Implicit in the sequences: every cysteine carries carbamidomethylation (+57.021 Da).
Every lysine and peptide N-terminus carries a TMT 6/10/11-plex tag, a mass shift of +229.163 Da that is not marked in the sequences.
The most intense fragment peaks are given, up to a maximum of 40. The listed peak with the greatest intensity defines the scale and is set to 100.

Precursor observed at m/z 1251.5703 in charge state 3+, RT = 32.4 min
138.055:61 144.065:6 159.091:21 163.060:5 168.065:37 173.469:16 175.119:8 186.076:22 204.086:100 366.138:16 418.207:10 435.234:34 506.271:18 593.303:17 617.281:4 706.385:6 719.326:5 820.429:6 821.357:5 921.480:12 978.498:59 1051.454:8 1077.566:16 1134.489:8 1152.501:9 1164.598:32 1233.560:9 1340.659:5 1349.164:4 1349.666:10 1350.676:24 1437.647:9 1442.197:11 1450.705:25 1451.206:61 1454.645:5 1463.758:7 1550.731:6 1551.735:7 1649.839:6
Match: NNCTETVWLWSVGTNISAPYR with an N-glycan of about 1054 Da, composition not settled, taking the precursor as the M+1 isotope peak, fairly high, 90%
Precursor neutral mass: 3751.689 Da
Annotated peaks:
175.119: y1 +R
435.234: y3 +PY
506.271: y4 +A
593.303: y5 +S
706.385: y6 +I
820.429: y7 +N
921.480: y8 +T
978.498: y9 +G
1077.566: y10 +V
1164.598: y11 +S
1350.676: y12 +W
1463.758: y13 +L
1649.839: y14 +W
719.326: b4
418.207: y3-NH3
138.055: HexNAc fragment
144.065: HexNAc fragment
168.065: HexNAc-2H2O
186.076: HexNAc-H2O
204.086: HexNAc
366.138: HexHexNAc
1349.164: Y0++
1450.705: Y1++
159.091: immonium W
1349.666: Y0++ M+1
1451.206: Y1++ M+1

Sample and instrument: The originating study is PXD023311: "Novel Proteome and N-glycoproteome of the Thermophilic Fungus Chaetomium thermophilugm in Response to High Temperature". The sample comes from Thermochaetoides thermophila. The protease here was trypsin. Acquired on Q Exactive Plus with HCD.